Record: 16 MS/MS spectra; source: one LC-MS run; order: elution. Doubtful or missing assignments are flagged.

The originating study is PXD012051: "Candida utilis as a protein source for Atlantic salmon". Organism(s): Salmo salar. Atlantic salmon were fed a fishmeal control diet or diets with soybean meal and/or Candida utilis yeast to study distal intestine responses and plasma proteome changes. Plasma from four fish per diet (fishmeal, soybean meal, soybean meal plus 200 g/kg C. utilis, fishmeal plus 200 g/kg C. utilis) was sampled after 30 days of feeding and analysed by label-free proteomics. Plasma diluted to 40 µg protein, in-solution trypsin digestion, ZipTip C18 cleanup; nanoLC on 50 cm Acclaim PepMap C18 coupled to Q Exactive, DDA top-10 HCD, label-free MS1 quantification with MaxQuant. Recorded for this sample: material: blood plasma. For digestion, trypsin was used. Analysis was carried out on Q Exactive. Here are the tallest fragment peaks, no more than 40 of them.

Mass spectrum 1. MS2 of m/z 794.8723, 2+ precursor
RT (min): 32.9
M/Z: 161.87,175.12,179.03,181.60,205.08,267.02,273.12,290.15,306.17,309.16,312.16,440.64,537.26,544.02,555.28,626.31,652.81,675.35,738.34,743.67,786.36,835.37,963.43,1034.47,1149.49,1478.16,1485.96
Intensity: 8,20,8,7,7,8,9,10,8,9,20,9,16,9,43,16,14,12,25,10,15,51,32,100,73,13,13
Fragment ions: 175.12 -> y1; 273.12 -> y2-17; 290.15 -> y2; 312.16 -> b3; 537.26 -> b5-18; 555.28 -> b5; 626.31 -> b6; 675.35 -> y6; 786.36 -> p-17^2; 835.37 -> y7; 963.43 -> y8; 1034.47 -> y9; 1149.49 -> y10
Peptide call: (+26)-LGDKDAQC(cam)SGLQDR
Assignment confidence: good, 90%
Precursor error: -0.7 ppm
From protein: Leucine-rich repeat-containing protein DDB_G0290503 isoform X1 (LOC106569441, A0ABM3CUI0)
Organism: Salmo salar
Order not fixed by the main ion series: L1-D3, S9-Q12

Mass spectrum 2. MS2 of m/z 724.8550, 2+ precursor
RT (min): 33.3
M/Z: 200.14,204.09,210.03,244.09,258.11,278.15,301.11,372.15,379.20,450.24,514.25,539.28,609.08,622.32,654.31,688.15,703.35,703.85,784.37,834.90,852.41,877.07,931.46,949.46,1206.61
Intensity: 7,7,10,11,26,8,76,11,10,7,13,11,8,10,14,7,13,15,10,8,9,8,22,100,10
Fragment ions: 200.14 -> internal AK; 244.09 -> b2; 258.11 -> internal EGA; 278.15 -> y2; 301.11 -> b3; 372.15 -> b4; 379.20 -> y3; 450.24 -> y4; 539.28 -> y10^2; 622.32 -> y6; 852.41 -> y8; 931.46 -> y9-18; 949.46 -> y9
Peptide call: (carb)-AEGAKPTEATATMK
Assignment confidence: good, 90%
Formula: C59H101N17O23S
Precursor error: -1.5 ppm
From protein: Apolipoprotein B-100 (LOC106571178, A0A1S3M854)
Organism: Salmo salar
Order not fixed by the main ion series: A1-E2, T7-E8, A9-T10, M13-K14

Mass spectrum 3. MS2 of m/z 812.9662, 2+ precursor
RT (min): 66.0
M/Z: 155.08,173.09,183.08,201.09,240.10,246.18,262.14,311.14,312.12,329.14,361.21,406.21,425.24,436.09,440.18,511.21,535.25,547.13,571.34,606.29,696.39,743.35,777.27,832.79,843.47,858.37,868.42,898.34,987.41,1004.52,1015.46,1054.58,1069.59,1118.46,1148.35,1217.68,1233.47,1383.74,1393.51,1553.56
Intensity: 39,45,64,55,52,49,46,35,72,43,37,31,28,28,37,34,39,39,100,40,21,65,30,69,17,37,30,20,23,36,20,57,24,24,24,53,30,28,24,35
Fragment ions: 262.14 -> y2; 361.21 -> y3; 571.34 -> y5; 696.39 -> y7-17; 1054.58 -> b11; 1069.59 -> y10; 1383.74 -> y14
Peptide call: KIGSGLVQEAAPLVDK
Assignment confidence: fair, 80%

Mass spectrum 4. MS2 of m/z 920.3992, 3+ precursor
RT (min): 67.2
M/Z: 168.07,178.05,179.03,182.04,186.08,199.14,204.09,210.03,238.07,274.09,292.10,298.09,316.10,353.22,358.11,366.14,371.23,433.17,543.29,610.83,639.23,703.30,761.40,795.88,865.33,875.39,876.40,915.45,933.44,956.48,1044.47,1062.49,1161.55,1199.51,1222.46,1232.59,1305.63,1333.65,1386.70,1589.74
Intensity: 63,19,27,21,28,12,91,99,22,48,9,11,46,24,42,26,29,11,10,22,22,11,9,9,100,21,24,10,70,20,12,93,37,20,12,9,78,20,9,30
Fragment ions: 433.17 -> y7^2; 639.23 -> y5; 703.30 -> b12-17^2; 865.33 -> y7; 875.39 -> b7; 1222.46 -> y10
Peptide call: RISC(cam)PTC(cam)PEGYTLEEVPESC(cam)C(cam)GR isolated at M+2
Assignment confidence: tentative, 60%

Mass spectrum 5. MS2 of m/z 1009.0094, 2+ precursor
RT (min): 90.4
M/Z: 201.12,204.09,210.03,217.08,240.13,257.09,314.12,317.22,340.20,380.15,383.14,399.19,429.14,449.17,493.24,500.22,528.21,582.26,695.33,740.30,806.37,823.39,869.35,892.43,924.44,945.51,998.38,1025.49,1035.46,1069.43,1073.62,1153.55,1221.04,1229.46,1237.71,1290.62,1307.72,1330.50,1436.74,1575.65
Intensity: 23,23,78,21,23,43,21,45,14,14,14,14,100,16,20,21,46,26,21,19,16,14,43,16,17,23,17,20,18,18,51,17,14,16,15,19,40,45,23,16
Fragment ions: 217.08 -> b2; 317.22 -> y3; 380.15 -> b3; 449.17 -> b4-18; 945.51 -> y8; 1073.62 -> y9; 1307.72 -> y11; 1436.74 -> y12
Peptide call: TDYSLEAYKNC(cam)LQIGLK isolated at M+1
Assignment confidence: good, 90%
Formula: C89H142N22O29S
From protein: Complement component C8 beta chain (c8b, A0A1S3R506)
Organism: Salmo salar
Order not fixed by the main ion series: T1-D2, S4-L5, A7-Y8, N10-I14, G15-K17

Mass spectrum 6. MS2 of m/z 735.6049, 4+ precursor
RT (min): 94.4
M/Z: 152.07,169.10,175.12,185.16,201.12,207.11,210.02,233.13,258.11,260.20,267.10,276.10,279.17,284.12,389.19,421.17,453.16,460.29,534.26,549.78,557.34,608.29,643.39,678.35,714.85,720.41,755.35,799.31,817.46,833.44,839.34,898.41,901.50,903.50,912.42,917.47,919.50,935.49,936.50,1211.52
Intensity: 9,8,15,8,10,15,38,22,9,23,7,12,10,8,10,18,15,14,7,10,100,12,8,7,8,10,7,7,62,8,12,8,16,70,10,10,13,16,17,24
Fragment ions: 175.12 -> y1; 279.17 -> y5^2; 284.12 -> internal PEG; 460.29 -> y4; 557.34 -> y5; 678.35 -> b6; 720.41 -> y6; 817.46 -> y7
Peptide call: KLEYGSIM(ox)IYHC(cam)PEGYYPYPALTR isolated at M+2
Assignment confidence: good, 85%
Formula: C136H197N31O38S2
From protein: C3/C5 convertase (LOC106563698, A0A1S3L2E5)
Organism: Salmo salar
Order not fixed by the main ion series: K1-S6, I7-Y17, A21-T23

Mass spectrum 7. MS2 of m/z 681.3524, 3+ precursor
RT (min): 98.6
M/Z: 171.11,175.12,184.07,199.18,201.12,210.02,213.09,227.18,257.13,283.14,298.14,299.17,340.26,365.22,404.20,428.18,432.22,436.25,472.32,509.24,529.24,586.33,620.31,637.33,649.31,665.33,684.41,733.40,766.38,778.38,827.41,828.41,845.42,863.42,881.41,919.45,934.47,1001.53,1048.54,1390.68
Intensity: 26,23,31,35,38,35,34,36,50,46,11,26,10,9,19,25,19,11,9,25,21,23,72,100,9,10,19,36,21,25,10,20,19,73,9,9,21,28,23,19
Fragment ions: 171.11 -> b2; 201.12 -> y2-17; 283.14 -> internal GQP; 299.17 -> b3; 365.22 -> y3; 428.18 -> internal PTND; 432.22 -> y8^2; 436.25 -> y4; 665.33 -> y6; 766.38 -> y7; 827.41 -> b8-18; 828.41 -> b8-18 13C; 845.42 -> b8; 863.42 -> y8; 934.47 -> y9
Peptide call: LGQPGQYTLFAPTNDAFAK isolated at M+3
Assignment confidence: firm, 99%
Formula: C94H139N23O28
Order not fixed by the main ion series: L1-G2, P4-T8, L9-F10, N14-D15, F17-K19

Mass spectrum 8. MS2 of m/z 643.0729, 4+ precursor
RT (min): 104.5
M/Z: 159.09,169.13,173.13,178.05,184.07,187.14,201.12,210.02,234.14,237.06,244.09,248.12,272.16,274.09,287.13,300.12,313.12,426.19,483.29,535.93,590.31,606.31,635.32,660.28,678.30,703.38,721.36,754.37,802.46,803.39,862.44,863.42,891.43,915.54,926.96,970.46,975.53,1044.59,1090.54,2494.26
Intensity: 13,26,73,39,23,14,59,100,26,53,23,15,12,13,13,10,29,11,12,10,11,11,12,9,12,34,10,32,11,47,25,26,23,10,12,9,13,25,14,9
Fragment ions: 234.14 -> y2; 244.09 -> b2; 272.16 -> internal SLA; 300.12 -> internal PSD; 313.12 -> b3-18; 426.19 -> b4-18; 635.32 -> y5; 678.30 -> b6; 754.37 -> y13^2; 862.44 -> b8; 975.53 -> y8; 1090.54 -> y9
Peptide call: DQSLFSLATPSDSKDINLC(cam)LQSK isolated at M+2
Assignment confidence: good, 90%
Formula: C109H179N29O40S
From protein: Pentraxin family member (CRP, B5X672)
Organism: Salmo salar
Order not fixed by the main ion series: D1-Q2, S3-S6, L7-A8, T9-P10, S11-K14, I16-L18, C19-Q21, S22-K23

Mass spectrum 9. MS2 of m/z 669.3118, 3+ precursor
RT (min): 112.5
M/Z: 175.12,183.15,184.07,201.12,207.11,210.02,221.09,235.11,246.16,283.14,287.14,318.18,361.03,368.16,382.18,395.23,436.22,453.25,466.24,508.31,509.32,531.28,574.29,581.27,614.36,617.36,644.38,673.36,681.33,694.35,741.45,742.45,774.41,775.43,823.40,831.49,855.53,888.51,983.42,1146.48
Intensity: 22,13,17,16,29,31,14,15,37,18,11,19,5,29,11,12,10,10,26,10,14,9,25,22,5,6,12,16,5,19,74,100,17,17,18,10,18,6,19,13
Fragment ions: 175.12 -> y1; 207.11 -> a2; 235.11 -> b2; 246.16 -> y2; 382.18 -> b3; 574.29 -> y5; 673.36 -> y6; 774.41 -> y7
Peptide call: SFFYVDDDELTVNVDAR isolated at M+1
Assignment confidence: good, 90%
Formula: C89H129N21O32
From protein: LOW QUALITY PROTEIN: complement C3 (LOC106586139, A0A1S3PMF1)
Organism: Salmo salar
Order not fixed by the main ion series: S1-F2, Y4-L10, N13-D15

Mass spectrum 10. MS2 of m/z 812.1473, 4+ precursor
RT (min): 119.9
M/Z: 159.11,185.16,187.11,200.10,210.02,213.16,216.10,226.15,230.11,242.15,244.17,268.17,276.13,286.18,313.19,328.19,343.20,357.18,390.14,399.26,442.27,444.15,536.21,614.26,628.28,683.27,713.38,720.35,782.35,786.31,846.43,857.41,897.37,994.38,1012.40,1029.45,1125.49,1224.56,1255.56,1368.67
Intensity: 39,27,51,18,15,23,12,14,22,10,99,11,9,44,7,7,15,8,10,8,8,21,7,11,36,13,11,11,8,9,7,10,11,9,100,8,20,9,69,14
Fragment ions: 159.11 -> a2; 185.16 -> internal VL-28; 187.11 -> b2; 200.10 -> internal QA; 213.16 -> internal VL; 226.15 -> y2-18; 230.11 -> internal TQ; 242.15 -> internal QL; 244.17 -> y2; 268.17 -> b3-18; 276.13 -> internal FQ; 286.18 -> b3; 328.19 -> internal VLD; 343.20 -> internal TQL; 357.18 -> internal LDQ; 399.26 -> b4; 442.27 -> internal TQLV; 536.21 -> internal PEGDH; 628.28 -> y11^2; 683.27 -> internal PEGDHF; 713.38 -> b7; 720.35 -> y6; 846.43 -> y15-17^2; 857.41 -> y7; 1029.45 -> y9; 1255.56 -> y11; 1368.67 -> y12
Peptide call: SVVLDQANNFQAM(ox)TQLVIPEGDHFVDDPK isolated at M+2
Assignment confidence: fair, 80%

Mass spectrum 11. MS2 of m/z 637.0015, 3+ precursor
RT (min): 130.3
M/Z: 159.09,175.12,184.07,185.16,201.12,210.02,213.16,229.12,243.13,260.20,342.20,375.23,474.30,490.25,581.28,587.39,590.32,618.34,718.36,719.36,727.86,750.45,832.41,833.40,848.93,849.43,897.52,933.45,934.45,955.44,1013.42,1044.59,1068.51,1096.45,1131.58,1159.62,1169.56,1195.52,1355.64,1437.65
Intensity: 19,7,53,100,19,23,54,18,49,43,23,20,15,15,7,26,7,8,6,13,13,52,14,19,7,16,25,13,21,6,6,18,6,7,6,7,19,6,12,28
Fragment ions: no assignments
Peptide call: unassigned

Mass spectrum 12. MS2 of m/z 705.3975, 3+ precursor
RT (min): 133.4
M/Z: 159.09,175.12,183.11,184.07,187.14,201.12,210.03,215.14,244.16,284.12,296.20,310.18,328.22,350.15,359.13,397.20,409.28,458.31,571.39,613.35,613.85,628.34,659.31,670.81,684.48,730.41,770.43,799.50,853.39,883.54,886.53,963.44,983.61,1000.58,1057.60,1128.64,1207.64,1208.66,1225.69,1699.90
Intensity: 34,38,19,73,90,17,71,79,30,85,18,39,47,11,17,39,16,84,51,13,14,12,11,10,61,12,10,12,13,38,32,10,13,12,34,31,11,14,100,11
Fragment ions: 175.12 -> y1; 187.14 -> a2; 215.14 -> b2; 284.12 -> internal PGE; 328.22 -> b3; 397.20 -> internal PGEL; 458.31 -> y4; 571.39 -> y5; 613.35 -> y12^2; 613.85 -> y12^2 13C; 684.48 -> y6; 799.50 -> y7; 886.53 -> y8; 1000.58 -> y9; 1057.60 -> y10; 1128.64 -> y11; 1208.66 -> y12-17; 1225.69 -> y12
Peptide call: TLLYPGELPAGNSDLLGLLR isolated at M+2
Assignment confidence: firm, 99%
Formula: C96H158N24O29
Order not fixed by the main ion series: T1-L2, Y4-L8, G17-L19

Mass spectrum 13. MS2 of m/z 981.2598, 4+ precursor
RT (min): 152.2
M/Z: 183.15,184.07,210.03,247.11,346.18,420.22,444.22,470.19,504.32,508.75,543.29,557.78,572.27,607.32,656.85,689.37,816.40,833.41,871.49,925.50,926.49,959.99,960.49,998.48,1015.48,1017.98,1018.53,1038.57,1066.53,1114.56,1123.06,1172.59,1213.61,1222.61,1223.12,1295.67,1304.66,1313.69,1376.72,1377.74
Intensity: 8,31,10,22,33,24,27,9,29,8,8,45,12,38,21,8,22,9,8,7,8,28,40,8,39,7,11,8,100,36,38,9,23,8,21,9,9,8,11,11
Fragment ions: 346.18 -> internal TPF; 420.22 -> y3; 444.22 -> internal PFAQ; 470.19 -> internal PDGEA; 543.29 -> internal PFAQV; 572.27 -> b5; 816.40 -> b7; 871.49 -> y7; 959.99 -> y17^2; 960.49 -> y17^2 13C; 998.48 -> b9-17; 1015.48 -> b9; 1114.56 -> b10; 1213.61 -> b11; 1222.61 -> y22^2; 1223.12 -> y22^2 13C; 1295.67 -> b12-17; 1376.72 -> y11
Peptide call: MPELTPFAQVVVYTVLPDGEAVADSRDFPIQLC(cam)LK isolated at M+3
Assignment confidence: tentative, 50%
Other candidates: MPELTPFAQVVVYTVLPDGEAVADSRDFPIQ(deam)LC(cam)LK isolated at M+2 - speculative, 35%
The 1 Da shift has two readings: isotope or deamidation.
From protein: Alpha-2-macroglobulin isoform X1 (LOC106612540, A0ABM3FAX4)
Organism: Salmo salar

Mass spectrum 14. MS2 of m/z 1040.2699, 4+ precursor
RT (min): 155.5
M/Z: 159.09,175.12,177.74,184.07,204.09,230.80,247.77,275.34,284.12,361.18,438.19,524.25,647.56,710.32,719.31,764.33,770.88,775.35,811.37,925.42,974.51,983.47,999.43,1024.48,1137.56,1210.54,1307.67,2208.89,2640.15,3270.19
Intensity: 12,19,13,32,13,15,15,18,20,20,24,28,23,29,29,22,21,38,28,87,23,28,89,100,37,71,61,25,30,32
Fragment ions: 159.09 -> imm(W); 175.12 -> y1; 284.12 -> internal PAD; 361.18 -> y3; 524.25 -> y4; 710.32 -> y5; 775.35 -> b14-18^2; 811.37 -> y6; 925.42 -> y7; 999.43 -> b8; 1024.48 -> y8; 1137.56 -> y9; 1307.67 -> y11
Peptide call: EDFHPMEIPADATLLGQVILGSSSGPGQGLLVNTWYGER isolated at M+3
Assignment confidence: fair, 75%
Other candidates: EDFHPMEIPADATLLGQ(deam)VILGSSSGPGQGLLVNTWYGER isolated at M+2 - speculative, 5%; EDFHPMEIPADATLLGQVILGSSSGPGQ(deam)GLLVNTWYGER isolated at M+2 - speculative, 5%
The 1 Da shift has two readings: isotope or deamidation.
From protein: Ependymin (EPD, B5XCW9)
Organism: Salmo salar

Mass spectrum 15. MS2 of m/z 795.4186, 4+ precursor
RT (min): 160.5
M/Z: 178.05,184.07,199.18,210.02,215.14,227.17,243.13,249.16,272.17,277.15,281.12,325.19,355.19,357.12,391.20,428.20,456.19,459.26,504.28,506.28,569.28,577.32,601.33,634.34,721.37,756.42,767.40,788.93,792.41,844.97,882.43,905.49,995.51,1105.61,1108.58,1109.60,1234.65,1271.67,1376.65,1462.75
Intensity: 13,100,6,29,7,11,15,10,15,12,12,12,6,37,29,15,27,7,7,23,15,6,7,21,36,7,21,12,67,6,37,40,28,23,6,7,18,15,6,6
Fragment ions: 199.18 -> internal LL-28; 215.14 -> internal EL-28; 227.17 -> internal LL; 243.13 -> internal EL; 249.16 -> a2; 272.17 -> y2; 277.15 -> b2; 391.20 -> b3; 504.28 -> b4; 506.28 -> y4; 577.32 -> y5; 601.33 -> y17^3; 634.34 -> y6; 721.37 -> y7; 756.42 -> b7-17; 792.41 -> y8; 844.97 -> y16^2; 905.49 -> y9; 1105.61 -> y11; 1234.65 -> y12; 1376.65 -> b12; 1462.75 -> y14
Peptide call: LYNLLGVEDTEELLIEVESLIASGAPHPR isolated at M+1
Assignment confidence: firm, 99%
Formula: C142H229N35O47
From protein: Apolipoprotein F (APOF, B5X1J5)
Organism: Salmo salar
Order not fixed by the main ion series: L1-Y2, L5-E12, E16-V17, S19-L20, P26-H27, P28-R29

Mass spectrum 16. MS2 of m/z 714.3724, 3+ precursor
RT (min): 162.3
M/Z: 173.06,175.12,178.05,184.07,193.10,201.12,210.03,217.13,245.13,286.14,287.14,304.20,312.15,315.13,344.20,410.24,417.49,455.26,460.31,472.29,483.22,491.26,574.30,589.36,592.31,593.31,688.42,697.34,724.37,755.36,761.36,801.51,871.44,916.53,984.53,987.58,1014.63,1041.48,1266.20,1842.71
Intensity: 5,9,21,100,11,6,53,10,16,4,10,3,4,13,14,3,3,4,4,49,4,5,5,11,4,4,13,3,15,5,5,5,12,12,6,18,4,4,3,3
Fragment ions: 193.10 -> a2; 460.31 -> y4; 589.36 -> y5; 688.42 -> y6; 761.36 -> b7-18; 801.51 -> y7; 916.53 -> y8; 987.58 -> y9
Peptide call: GYTSWAIGMSVADLVESILK isolated at M+1
Assignment confidence: good, 90%
Formula: C97H154N22O30S
Order not fixed by the main ion series: G1-V11, S17-K20